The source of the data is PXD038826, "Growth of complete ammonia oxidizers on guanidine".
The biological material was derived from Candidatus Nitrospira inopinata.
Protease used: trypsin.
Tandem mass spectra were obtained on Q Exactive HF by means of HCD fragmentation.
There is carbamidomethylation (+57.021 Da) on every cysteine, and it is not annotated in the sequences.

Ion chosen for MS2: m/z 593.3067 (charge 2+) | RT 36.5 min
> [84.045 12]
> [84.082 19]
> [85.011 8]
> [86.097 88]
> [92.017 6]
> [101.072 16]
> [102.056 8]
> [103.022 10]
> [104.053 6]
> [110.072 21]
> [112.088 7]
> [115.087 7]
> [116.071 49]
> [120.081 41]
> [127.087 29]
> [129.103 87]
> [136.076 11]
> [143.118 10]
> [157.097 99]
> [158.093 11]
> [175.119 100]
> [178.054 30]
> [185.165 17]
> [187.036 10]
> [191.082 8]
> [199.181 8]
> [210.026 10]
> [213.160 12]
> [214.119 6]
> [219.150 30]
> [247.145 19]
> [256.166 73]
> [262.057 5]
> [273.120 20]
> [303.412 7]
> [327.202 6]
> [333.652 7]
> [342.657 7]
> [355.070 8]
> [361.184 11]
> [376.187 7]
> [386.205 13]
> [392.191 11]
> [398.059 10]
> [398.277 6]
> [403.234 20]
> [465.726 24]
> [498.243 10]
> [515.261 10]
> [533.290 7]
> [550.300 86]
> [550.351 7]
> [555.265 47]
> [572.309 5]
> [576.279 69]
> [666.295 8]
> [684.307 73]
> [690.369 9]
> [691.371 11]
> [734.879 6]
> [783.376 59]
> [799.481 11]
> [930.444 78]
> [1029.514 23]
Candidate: (+43.01)-IVFVEGHGER - high, 90%
Modified residues: carbamylation on the N-terminus | Elemental formula: C52H80N16O16 | Monoisotopic mass: 1184.5938 Da | Mass error: +4.2 ppm | Explained intensity: 64% | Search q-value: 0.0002 | Source protein: ABC-type uncharacterized transport system domain-containing protein (NITINOP_1700, A0A0S4KQF7) | Location: 209-218 | Observed mass: 1184.599 Da | Order not shown by the fragments: G8-E9
What each peak is: 84.045 -> imm E-H2O | 86.097 -> imm L/I | 102.056 -> imm E | 110.072 -> imm H | 112.088 -> imm R-NH3 | 120.081 -> imm F | 129.103 -> a1 | 157.097 -> b1 | 158.093 -> y1-NH3 | 175.119 -> y1 | 219.150 -> int VF-CO | 247.145 -> int VF | 256.166 -> b2 | 333.652 -> y6-H2O++ | 342.657 -> y6++ | 361.184 -> y3 | 376.187 -> int FVE | 392.191 -> y7++ | 403.234 -> b3 | 465.726 -> y8++ | 498.243 -> y4 | 515.261 -> y9++ | 555.265 -> y5 | 666.295 -> y6-H2O | 684.307 -> y6 | 783.376 -> y7 | 930.444 -> y8 | 1029.514 -> y9